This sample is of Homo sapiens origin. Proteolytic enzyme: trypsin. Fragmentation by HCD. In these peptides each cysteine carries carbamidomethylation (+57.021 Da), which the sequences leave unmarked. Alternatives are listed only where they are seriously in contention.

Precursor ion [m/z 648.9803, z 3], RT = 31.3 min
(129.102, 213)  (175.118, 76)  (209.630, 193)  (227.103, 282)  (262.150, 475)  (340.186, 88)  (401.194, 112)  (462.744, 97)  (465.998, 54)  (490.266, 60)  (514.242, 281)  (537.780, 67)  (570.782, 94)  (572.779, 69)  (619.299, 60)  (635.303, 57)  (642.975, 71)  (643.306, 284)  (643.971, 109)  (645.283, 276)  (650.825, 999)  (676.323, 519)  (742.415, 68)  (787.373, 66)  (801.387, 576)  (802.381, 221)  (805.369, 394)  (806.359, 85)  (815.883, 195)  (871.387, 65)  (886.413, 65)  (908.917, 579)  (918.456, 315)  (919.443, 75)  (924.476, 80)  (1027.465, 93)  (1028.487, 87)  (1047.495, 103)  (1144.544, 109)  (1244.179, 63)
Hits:
* RKGEGGTDPELEGELDSR - 98%
Formula: C78H129N25O33
Calculated monoisotopic mass: 1943.9185 Da
Precursor mass error: +0.3 ppm
Matched intensity: 54%
Bond coverage: 9 of 17
Observed mass: 1943.919 Da
Matched peaks: 801.387 [b8], 676.323 [y6], 262.150 [y2], 805.369 [y7], 918.456 [y8], 643.306 [prec-NH3+++], 227.103 [int(PE)], 514.242 [b10++], 401.194 [b8++], 1144.544 [y10], 1047.495 [y9], 570.782 [b11++], 1027.465 [b10], 340.186 [int(PEL)], 175.118 [y1], 642.975 [prec-H2O+++], 572.779 [y10++], 886.413 [y17-NH3++], 490.266 [y4], 619.299 [y5], 635.303 [b12++]